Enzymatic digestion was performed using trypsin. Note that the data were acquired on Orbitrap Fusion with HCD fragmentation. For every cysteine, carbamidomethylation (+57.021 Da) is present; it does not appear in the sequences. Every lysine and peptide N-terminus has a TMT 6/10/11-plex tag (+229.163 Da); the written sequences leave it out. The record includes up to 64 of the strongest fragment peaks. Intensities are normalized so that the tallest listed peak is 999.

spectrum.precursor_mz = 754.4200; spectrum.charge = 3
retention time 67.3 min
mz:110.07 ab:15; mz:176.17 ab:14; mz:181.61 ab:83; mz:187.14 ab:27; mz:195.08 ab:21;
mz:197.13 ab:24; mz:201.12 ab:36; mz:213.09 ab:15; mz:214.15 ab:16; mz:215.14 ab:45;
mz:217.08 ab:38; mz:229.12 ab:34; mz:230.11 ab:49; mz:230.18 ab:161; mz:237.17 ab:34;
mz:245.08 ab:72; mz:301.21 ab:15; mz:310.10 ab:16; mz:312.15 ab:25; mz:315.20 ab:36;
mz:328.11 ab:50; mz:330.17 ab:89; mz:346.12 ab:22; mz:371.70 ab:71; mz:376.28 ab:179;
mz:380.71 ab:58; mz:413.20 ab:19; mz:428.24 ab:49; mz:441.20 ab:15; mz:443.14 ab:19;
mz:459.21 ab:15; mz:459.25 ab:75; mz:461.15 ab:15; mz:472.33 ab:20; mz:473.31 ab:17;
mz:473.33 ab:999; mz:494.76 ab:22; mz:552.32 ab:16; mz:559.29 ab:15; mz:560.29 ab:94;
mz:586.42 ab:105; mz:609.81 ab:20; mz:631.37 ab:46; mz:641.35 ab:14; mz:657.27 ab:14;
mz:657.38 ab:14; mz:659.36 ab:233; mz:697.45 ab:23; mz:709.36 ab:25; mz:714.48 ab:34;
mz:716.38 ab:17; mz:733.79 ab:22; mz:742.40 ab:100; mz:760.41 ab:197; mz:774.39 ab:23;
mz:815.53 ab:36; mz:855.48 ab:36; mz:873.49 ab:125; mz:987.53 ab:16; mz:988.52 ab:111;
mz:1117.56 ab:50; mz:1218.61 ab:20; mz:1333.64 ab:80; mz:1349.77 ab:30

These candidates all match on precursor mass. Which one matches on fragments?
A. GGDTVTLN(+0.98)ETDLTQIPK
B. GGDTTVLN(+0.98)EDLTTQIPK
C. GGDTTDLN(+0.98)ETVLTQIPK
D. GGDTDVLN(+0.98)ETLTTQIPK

A, namely GGDTVTLN(+0.98)ETDLTQIPK.

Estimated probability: 0.99
Fragment matches: 237.17 (y2++) | 376.28 (y1) | 459.25 (b3) | 473.33 (y2) | 560.29 (b4) | 586.42 (y3) | 631.37 (a5) | 641.35 (b5-H2O) | 659.36 (b5) | 697.45 (y4-NH3) | 714.48 (y4) | 742.40 (b6-H2O) | 760.41 (b6) | 815.53 (y5) | 855.48 (b7-H2O) | 873.49 (b7) | 988.52 (b8) | 1117.56 (b9) | 1218.61 (b10) | 1333.64 (b11)